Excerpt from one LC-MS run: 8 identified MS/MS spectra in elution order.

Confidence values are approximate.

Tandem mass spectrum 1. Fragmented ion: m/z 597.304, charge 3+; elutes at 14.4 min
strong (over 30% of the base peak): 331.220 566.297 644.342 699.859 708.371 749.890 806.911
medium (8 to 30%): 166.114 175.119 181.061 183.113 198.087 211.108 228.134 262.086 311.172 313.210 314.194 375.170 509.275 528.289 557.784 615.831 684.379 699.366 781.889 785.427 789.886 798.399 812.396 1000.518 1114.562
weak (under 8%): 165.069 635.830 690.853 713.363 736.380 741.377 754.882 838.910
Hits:
- INM(ox)QGVNSQTGVVDRR | 99%
Modified residues: oxidation on M3
Explained intensity: 84%
Backbone bonds with an ion: 9 of 15
Annotated peaks: 644.342 -> y12^2+, 331.220 -> y2, 699.859 -> y13-NH3^2+, 566.297 -> y10^2+, 708.371 -> y13^2+, 749.890 -> y14-CH4SO^2+, 806.911 -> y15-CH4SO^2+, 175.119 -> y1, 615.831 -> y11^2+, 166.114 -> y2^2+, 228.134 -> b2, 509.275 -> y9^2+, 785.427 -> y7-NH3, 1114.562 -> y10-NH3, 684.379 -> y6-NH3, 262.086 -> internal-NM(ox), 699.366 -> y13-H2O^2+, 781.889 -> y14^2+, 311.172 -> b3-CH4SO, 1000.518 -> y9-NH3, 528.289 -> y4-NH3, 557.784 -> y10-NH3^2+, 314.194 -> y2-NH3, 211.108 -> b2-NH3, 313.210 -> y2-H2O, 375.170 -> b3, 838.910 -> y15^2+, 635.830 -> y12-NH3^2+

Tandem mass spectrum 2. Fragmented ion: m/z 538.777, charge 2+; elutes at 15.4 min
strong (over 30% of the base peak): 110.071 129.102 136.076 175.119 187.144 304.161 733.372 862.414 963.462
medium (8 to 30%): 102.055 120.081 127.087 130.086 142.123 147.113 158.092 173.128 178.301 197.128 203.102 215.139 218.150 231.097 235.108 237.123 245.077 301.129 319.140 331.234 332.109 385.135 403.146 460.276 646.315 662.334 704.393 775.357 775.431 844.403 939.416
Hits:
- ITEASDELAK | 99%
Modified residues: none
Explained intensity: 44%
Backbone bonds with an ion: 8 of 9
Annotated peaks: 187.144 -> a2, 733.372 -> y7, 862.414 -> y8, 129.102 -> y1-H2O, 963.462 -> y9, 662.334 -> y6, 147.113 -> y1, 197.128 -> b2-H2O, 215.139 -> b2, 331.234 -> y3, 218.150 -> y2, 460.276 -> y4, 332.109 -> internal-SDE, 130.086 -> y1-NH3, 403.146 -> internal-EASD, 844.403 -> y8-H2O, 102.055 -> E immonium

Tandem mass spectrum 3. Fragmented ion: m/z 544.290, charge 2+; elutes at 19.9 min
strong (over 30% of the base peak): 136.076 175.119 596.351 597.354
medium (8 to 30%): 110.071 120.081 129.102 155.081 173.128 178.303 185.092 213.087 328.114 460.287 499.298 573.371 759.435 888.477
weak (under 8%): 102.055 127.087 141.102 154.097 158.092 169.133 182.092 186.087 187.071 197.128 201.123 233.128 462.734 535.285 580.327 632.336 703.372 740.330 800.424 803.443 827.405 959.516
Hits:
- QAEGELTLAR | 99%
Modified residues: none
Explained intensity: 20%
Backbone bonds with an ion: 6 of 9
Annotated peaks: 175.119 -> y1, 759.435 -> y7, 888.477 -> y8, 573.371 -> y5, 460.287 -> y4, 535.285 -> parent-H2O^2+, 158.092 -> y1-NH3, 182.092 -> b2-H2O, 959.516 -> y9, 102.055 -> E immonium

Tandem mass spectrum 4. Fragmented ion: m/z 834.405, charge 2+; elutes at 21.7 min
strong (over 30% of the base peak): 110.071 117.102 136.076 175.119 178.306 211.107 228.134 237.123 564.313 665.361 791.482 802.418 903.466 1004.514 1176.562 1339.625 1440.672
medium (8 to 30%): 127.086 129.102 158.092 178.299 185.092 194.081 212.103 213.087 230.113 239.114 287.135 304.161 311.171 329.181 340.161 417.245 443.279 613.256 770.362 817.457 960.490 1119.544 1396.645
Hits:
- VQTYGDTTHTFIER | 99%
Modified residues: none
Explained intensity: 73%
Backbone bonds with an ion: 12 of 13
Annotated peaks: 175.119 -> y1, 1176.562 -> y10, 1004.514 -> y8, 228.134 -> b2, 136.076 -> Y immonium, 1440.672 -> y12, 110.071 -> H immonium, 665.361 -> y5, 802.418 -> y6, 1339.625 -> y11, 211.107 -> b2-NH3, 564.313 -> y4, 903.466 -> y7, 212.103 -> internal-QT-H2O, 239.114 -> internal-TH, 1119.544 -> y9, 304.161 -> y2, 329.181 -> b3, 311.171 -> b3-H2O, 417.245 -> y3, 158.092 -> y1-NH3, 230.113 -> internal-QT, 287.135 -> y2-NH3, 340.161 -> internal-TTH

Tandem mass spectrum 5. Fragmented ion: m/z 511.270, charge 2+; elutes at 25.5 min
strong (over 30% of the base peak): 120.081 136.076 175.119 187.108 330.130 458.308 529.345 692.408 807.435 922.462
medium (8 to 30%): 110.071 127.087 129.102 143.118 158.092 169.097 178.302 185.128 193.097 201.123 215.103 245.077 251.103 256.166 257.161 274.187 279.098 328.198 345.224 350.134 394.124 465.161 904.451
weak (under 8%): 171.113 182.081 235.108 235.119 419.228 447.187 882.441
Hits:
- VDDYALAVR | 99%
Modified residues: none
Explained intensity: 82%
Backbone bonds with an ion: 8 of 8
Annotated peaks: 922.462 -> y8, 807.435 -> y7, 692.408 -> y6, 529.345 -> y5, 175.119 -> y1, 136.076 -> Y immonium, 458.308 -> y4, 187.108 -> a2, 330.130 -> b3, 345.224 -> y3, 215.103 -> b2, 251.103 -> internal-DY-CO, 350.134 -> internal-DYA, 328.198 -> y3-NH3, 394.124 -> internal-DDY, 257.161 -> y2-NH3, 143.118 -> internal-AV-CO, 158.092 -> y1-NH3, 465.161 -> internal-DDYA, 279.098 -> internal-DY, 256.166 -> internal-ALA, 274.187 -> y2, 904.451 -> y8-H2O, 185.128 -> internal-AL, 235.108 -> internal-YA, 171.113 -> internal-AV, 419.228 -> internal-YALA

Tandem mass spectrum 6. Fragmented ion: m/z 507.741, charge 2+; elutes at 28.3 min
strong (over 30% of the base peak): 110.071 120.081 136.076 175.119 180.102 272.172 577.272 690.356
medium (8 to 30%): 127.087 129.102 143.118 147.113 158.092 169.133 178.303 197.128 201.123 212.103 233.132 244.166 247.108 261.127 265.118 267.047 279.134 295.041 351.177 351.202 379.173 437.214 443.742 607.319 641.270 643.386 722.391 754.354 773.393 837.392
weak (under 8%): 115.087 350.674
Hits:
- LM(ox)IGM(ox)FDR | 99%
Modified residues: oxidation on M2 and oxidation on M5
Explained intensity: 41%
Backbone bonds with an ion: 4 of 7
Annotated peaks: 690.356 -> y6-CH4SO, 577.272 -> y5-CH4SO, 175.119 -> y1, 120.081 -> F immonium, 641.270 -> y5, 197.128 -> b2-CH4SO, 754.354 -> y6, 261.127 -> b2, 837.392 -> y7-CH4SO, 158.092 -> y1-NH3, 233.132 -> a2, 437.214 -> y3

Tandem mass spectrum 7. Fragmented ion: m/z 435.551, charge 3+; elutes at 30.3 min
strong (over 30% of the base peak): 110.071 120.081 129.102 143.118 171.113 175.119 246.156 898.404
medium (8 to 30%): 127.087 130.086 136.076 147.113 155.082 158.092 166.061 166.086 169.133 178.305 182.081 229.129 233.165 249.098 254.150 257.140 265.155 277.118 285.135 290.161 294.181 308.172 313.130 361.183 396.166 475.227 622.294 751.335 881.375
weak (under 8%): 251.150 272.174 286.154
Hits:
- VGIHFEFNDAR | 99%
Modified residues: none
Explained intensity: 70%
Backbone bonds with an ion: 7 of 10
Annotated peaks: 110.071 -> H immonium, 120.081 -> F immonium, 246.156 -> y2, 175.119 -> y1, 171.113 -> internal-GI, 898.404 -> y7, 143.118 -> internal-GI-CO, 129.102 -> a2, 751.335 -> y6, 308.172 -> internal-GIH, 285.135 -> internal-HF, 158.092 -> y1-NH3, 622.294 -> y5, 257.140 -> internal-HF-CO, 361.183 -> y3, 881.375 -> y7-NH3, 277.118 -> internal-FE, 229.129 -> y2-NH3, 475.227 -> y4, 251.150 -> internal-IH

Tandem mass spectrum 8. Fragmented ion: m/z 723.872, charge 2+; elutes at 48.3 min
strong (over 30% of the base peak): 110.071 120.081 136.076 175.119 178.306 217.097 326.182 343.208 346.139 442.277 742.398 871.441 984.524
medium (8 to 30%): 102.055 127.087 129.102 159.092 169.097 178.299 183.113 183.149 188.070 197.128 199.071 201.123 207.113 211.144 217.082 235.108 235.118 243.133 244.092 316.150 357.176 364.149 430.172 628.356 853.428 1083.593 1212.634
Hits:
- FSEVLENWVPAR | 99%
Modified residues: none
Explained intensity: 77%
Backbone bonds with an ion: 9 of 11
Annotated peaks: 120.081 -> F immonium, 343.208 -> y3, 984.524 -> y8, 871.441 -> y7, 175.119 -> y1, 742.398 -> y6, 346.139 -> b3-H2O, 326.182 -> y3-NH3, 217.097 -> b2-H2O, 442.277 -> y4, 1083.593 -> y9, 207.113 -> a2, 102.055 -> E immonium, 628.356 -> y5, 364.149 -> b3, 217.082 -> internal-SE, 159.092 -> W immonium, 235.108 -> b2, 1212.634 -> y10, 357.176 -> internal-LEN, 316.150 -> internal-SEV, 244.092 -> internal-EN, 199.071 -> internal-SE-H2O, 243.133 -> internal-LE, 430.172 -> internal-ENW, 853.428 -> y7-H2O, 197.128 -> internal-VP, 169.097 -> internal-PA

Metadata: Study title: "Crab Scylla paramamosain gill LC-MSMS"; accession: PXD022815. The sample was obtained from Scylla paramamosain. Proteins were cut into peptides with trypsin. For these measurements the instrument was Orbitrap Fusion Lumos and fragmentation was done by HCD.